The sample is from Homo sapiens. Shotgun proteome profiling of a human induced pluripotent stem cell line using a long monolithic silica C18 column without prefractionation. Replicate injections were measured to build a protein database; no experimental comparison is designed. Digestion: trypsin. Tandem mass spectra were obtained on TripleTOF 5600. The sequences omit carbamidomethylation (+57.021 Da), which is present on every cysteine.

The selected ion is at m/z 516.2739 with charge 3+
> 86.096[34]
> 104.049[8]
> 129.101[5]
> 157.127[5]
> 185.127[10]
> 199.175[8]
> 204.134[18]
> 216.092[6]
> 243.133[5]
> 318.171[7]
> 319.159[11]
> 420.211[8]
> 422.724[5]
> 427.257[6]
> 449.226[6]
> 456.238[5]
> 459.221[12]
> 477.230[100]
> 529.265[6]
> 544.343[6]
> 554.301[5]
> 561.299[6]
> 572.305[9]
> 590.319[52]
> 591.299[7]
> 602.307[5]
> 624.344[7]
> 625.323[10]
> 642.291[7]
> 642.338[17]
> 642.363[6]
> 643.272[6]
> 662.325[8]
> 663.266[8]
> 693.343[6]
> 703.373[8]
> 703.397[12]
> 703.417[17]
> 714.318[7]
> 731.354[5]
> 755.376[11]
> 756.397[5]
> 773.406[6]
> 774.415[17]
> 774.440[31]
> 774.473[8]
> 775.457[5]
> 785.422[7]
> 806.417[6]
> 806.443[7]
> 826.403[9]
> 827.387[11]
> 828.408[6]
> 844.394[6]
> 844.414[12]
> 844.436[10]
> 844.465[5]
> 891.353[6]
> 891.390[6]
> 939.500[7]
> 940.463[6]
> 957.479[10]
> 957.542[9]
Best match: LAIENTMALLGTDGK
P(correct): 99%
Alternatives: none
Precursor mass error: -4.8 ppm; Explained intensity: 59%; Backbone bonds with an ion: 10 of 14; Species: Homo sapiens; Measured neutral mass: 1545.800 Da; Stretches of unproven order: L1-A2, I3-E4, N5-T6, G14-K15
Ion assignments:
> 86.096[34] <L/I immonium>
> 104.049[8] <n/a>
> 129.101[5] <y1-H2O>
> 157.127[5] <n/a>
> 185.127[10] <b2>
> 199.175[8] <n/a>
> 204.134[18] <y2>
> 216.092[6] <n/a>
> 243.133[5] <int. IE>
> 318.171[7] <n/a>
> 319.159[11] <y3>
> 420.211[8] <y4>
> 422.724[5] <n/a>
> 427.257[6] <b4>
> 449.226[6] <n/a>
> 456.238[5] <n/a>
> 459.221[12] <y5-H2O>
> 477.230[100] <y5>
> 529.265[6] <n/a>
> 544.343[6] <n/a>
> 554.301[5] <n/a>
> 561.299[6] <n/a>
> 572.305[9] <y6-H2O>
> 590.319[52] <y6>
> 591.299[7] <n/a>
> 602.307[5] <n/a>
> 624.344[7] <b6-H2O>
> 625.323[10] <b6-NH3>
> 642.291[7] <n/a>
> 642.338[17] <b6>
> 642.363[6] <n/a>
> 643.272[6] <n/a>
> 662.325[8] <n/a>
> 663.266[8] <n/a>
> 693.343[6] <n/a>
> 703.373[8] <n/a>
> 703.397[12] <y7>
> 703.417[17] <n/a>
> 714.318[7] <n/a>
> 731.354[5] <n/a>
> 755.376[11] <b7-H2O>
> 756.397[5] <n/a>
> 773.406[6] <n/a>
> 774.415[17] <n/a>
> 774.440[31] <y8>
> 774.473[8] <n/a>
> 775.457[5] <n/a>
> 785.422[7] <n/a>
> 806.417[6] <n/a>
> 806.443[7] <n/a>
> 826.403[9] <b8-H2O>
> 827.387[11] <b8-NH3>
> 828.408[6] <n/a>
> 844.394[6] <n/a>
> 844.414[12] <b8>
> 844.436[10] <n/a>
> 844.465[5] <n/a>
> 891.353[6] <n/a>
> 891.390[6] <n/a>
> 939.500[7] <b9-H2O>
> 940.463[6] <b9-NH3>
> 957.479[10] <n/a>
> 957.542[9] <n/a>